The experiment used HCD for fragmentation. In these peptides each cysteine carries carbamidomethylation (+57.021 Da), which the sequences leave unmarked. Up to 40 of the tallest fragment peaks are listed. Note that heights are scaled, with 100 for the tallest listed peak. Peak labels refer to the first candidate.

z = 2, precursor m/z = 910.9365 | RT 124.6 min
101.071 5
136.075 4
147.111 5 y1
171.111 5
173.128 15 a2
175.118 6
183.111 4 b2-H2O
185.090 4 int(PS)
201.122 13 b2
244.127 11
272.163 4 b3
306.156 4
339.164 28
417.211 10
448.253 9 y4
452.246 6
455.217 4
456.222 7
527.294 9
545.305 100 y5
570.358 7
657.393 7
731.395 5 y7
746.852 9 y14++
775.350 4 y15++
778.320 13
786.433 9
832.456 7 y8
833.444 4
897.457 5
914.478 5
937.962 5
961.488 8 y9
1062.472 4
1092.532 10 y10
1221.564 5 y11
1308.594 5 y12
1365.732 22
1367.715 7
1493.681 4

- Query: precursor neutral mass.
  M = (m/z − 1.00728) × 2 = 1819.858 Da.

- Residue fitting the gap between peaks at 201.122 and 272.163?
  The separation is 71.041, consistent with alanine (A) at residue mass 71.037.

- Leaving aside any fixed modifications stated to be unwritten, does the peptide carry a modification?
  No, nothing to report.

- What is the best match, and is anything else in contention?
  SLAGPSSEMETSVPPGFK (99%)

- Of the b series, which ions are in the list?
  b2 and b3.

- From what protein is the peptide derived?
  Nuclear protein localization protein 4 homolog (NPLOC4, Q8TAT6), residues 81 to 98.